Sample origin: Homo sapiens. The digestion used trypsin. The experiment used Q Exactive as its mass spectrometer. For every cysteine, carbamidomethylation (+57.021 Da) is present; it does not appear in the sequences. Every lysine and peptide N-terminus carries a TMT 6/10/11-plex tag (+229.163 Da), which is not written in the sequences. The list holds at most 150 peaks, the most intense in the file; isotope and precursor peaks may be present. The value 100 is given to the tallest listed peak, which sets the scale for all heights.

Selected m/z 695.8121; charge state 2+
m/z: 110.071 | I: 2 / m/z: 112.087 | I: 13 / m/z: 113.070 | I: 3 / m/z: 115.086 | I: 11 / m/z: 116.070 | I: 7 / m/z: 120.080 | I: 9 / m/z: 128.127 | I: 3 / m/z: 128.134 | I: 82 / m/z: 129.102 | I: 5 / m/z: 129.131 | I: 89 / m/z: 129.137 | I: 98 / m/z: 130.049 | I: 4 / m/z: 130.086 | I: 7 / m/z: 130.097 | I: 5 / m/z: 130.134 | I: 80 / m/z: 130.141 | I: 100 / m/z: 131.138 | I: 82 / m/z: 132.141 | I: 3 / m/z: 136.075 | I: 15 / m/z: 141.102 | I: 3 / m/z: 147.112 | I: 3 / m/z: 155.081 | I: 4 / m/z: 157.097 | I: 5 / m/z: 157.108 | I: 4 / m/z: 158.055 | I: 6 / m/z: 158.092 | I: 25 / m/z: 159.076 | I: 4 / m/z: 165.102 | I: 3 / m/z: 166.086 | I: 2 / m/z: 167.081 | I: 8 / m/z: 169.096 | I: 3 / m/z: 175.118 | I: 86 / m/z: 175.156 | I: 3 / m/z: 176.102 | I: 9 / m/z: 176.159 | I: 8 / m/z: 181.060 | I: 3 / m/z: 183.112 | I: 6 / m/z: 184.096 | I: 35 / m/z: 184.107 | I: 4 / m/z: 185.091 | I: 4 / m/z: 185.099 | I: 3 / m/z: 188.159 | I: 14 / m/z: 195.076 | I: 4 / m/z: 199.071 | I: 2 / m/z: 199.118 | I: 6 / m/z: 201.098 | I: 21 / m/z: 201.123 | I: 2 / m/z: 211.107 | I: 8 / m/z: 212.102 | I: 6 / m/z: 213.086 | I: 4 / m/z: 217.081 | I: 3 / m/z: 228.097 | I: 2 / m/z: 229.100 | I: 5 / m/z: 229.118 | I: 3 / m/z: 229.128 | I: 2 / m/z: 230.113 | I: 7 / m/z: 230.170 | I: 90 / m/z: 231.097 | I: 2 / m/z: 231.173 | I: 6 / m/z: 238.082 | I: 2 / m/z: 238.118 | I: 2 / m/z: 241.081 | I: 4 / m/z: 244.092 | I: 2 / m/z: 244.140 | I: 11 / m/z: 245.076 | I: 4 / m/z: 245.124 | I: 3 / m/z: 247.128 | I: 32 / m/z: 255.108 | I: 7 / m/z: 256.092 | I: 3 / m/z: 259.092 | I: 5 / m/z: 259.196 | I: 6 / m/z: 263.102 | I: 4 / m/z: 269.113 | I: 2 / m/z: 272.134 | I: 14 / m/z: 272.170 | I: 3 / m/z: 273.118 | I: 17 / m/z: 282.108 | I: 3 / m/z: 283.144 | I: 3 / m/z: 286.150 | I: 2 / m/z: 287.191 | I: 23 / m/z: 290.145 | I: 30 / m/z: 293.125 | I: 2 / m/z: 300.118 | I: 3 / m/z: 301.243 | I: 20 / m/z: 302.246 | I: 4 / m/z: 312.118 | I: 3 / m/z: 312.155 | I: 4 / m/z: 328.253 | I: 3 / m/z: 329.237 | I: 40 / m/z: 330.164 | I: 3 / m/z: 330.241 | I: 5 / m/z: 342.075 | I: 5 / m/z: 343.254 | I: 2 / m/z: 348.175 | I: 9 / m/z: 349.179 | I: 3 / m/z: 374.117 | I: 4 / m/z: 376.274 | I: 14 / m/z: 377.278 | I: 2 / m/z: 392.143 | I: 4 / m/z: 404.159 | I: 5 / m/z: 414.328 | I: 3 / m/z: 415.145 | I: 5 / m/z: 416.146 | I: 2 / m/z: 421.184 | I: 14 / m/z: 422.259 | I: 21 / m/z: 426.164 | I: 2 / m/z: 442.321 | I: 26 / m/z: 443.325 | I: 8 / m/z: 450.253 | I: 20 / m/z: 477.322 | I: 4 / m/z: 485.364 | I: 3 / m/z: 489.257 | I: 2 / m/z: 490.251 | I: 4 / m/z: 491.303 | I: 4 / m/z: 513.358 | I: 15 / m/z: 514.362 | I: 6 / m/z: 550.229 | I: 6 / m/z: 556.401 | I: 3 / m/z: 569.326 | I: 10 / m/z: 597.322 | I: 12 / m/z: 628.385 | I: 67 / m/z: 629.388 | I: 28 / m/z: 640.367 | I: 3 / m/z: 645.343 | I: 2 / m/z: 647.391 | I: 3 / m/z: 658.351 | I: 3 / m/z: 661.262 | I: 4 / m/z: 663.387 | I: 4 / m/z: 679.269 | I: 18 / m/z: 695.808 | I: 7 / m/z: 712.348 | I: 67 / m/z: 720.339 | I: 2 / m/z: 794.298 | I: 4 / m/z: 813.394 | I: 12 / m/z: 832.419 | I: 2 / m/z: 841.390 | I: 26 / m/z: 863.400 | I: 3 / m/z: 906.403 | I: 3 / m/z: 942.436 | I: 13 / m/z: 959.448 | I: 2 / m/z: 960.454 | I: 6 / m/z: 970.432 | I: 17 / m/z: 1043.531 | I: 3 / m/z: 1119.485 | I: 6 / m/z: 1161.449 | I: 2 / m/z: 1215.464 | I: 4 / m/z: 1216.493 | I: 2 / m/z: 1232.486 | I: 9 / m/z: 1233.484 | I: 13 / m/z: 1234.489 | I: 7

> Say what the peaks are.
112.087: imm. R-NH3, 120.080: imm. F, 128.127: reporter, 128.134: reporter, 129.131: reporter, 129.137: reporter, 130.134: reporter, 130.141: reporter, 131.138: reporter, 132.141: reporter+i, 136.075: imm. Y, 157.108: y1-H2O, 158.092: y1-NH3, 175.118: y1, 230.170: intact tag, 231.173: intact tag+i, 259.196: a1, 272.134: y2-H2O, 273.118: y2-NH3, 287.191: b1, 290.145: y2, 374.117: internal DEE, 392.143: internal FDE, 404.159: y3-NH3, 421.184: y3, 422.259: a2, 426.164: internal YFD, 450.253: b2, 550.229: y4, 569.326: a3, 597.322: b3, 661.262: y5-H2O, 679.269: y5, 695.808: parent²⁺, 712.348: b4, 794.298: y6, 813.394: a5, 841.390: b5, 942.436: a6, 970.432: b6, 1216.493: b8

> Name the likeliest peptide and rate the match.
1) GYFDEEMN[Deamidated]R	99%

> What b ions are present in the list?
b1, b2, b3, b4, b5, b6 and b8.

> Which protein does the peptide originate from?
Plectin (PLEC, Q15149), residues 2970 to 2978 (other genes whose proteins hold it: 1).

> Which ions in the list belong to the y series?
y1, y2, y3, y4, y5 and y6.

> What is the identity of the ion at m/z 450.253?
m/z 450.253 is due to b2, that is, the first 2 residues (GY), charge 1+.